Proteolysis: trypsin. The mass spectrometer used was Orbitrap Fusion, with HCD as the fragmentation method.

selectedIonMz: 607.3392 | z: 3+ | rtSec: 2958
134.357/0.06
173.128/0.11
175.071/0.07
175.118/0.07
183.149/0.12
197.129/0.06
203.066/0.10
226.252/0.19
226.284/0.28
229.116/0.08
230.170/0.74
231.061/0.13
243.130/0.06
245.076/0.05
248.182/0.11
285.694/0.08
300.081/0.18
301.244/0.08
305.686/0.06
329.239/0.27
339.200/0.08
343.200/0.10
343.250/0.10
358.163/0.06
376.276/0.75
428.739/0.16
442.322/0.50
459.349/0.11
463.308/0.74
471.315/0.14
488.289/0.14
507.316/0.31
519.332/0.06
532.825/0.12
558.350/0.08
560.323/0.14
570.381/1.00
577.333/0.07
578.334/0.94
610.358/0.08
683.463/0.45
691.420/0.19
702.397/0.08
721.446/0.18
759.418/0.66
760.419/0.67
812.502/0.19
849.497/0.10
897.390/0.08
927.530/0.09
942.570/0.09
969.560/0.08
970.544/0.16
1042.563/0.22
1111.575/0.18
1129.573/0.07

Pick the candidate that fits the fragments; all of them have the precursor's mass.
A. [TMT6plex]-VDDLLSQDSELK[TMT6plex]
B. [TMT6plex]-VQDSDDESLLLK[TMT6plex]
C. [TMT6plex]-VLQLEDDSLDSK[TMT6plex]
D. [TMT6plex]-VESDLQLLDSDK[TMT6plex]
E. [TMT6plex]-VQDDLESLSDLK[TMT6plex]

Answer: C
The counts of b and y ions that match are 2 for A, 2 for B, 11 for C, 3 for D and 4 for E.

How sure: 0.99
Interpreted peaks:
175.071  internal-DS-CO
203.066  internal-DS
229.116  internal-LD
230.170  tag ion
231.061  internal-DD
245.076  internal-ED
301.244  a1
329.239  b1
358.163  internal-LED
376.276  y1
442.322  b2
463.308  y2
560.323  y3-H2O
570.381  b3
578.334  y3
683.463  b4
691.420  y4
812.502  b5
927.530  b6
1042.563  b7
1111.575  b8-H2O